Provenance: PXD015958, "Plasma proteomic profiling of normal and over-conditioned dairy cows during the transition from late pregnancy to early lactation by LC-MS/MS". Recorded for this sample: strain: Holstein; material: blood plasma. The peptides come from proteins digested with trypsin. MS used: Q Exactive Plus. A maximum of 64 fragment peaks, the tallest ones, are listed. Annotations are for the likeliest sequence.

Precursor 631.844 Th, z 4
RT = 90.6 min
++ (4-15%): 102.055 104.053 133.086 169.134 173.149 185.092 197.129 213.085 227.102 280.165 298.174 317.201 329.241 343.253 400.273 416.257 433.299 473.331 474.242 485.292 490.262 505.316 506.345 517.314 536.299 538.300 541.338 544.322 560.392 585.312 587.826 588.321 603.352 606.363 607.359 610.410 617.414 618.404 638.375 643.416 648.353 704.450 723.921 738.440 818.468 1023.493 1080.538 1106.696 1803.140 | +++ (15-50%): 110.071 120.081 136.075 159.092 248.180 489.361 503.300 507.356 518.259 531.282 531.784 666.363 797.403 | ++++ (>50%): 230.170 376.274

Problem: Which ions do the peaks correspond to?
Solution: 102.055 (imm(E)), 104.053 (imm(M)), 136.075 (imm(Y)), 159.092 (imm(W)), 230.170 (intact tag), 280.165 (int PVT-H2O), 298.174 (int PVT), 329.241 (b1), 376.274 (y1), 485.292 (b3-H2O), 489.361 (y2), 503.300 (b3), 560.392 (y3), 617.414 (y4), 648.353 (b4-H2O), 666.363 (b4), 704.450 (y5), 797.403 (b5), 1023.493 (b7)

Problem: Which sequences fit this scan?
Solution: [TMT6plex]-VSSYMPEPVTVTWNSGALK[TMT6plex]
Confidence: 99%

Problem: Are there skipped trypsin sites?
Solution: There are none.

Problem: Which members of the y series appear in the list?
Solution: y1, y2, y3, y4 and y5.

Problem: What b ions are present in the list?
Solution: b1, b3, b4, b5 and b7.

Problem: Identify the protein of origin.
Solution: Ig-like domain-containing protein (A0A3Q1M3L6), residues 55 to 73; it is shared, with other genes numbering 1.